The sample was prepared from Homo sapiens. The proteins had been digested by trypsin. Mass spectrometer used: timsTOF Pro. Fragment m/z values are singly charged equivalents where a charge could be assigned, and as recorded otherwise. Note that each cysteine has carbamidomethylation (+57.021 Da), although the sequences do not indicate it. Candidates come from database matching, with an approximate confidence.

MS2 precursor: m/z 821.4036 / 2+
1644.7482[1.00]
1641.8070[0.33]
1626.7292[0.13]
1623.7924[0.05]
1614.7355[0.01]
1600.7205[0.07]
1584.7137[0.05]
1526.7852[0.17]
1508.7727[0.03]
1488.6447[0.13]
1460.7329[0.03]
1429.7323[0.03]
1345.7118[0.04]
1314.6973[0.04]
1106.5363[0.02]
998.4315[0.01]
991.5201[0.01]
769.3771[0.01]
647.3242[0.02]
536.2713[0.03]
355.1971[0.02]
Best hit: DPN[Deamidated]HFRPAGLPEKY (highly likely)
Chemical formula: C75H108N20O22
Monoisotopic mass: 1640.7947 Da
Error: -1.3 ppm
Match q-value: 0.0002
Precursor neutral mass: 1640.793 Da
Order not fixed by the main ion series: H4-L10, P11-K13
Fragment ions: 536.2713 [y4], 1314.6973 [y11], 1429.7323 [y12], 1526.7852 [y13], 1106.5363 [b10], 1460.7329 [b13], 1508.7727 [y13-H2O], 1641.8070 [precursor]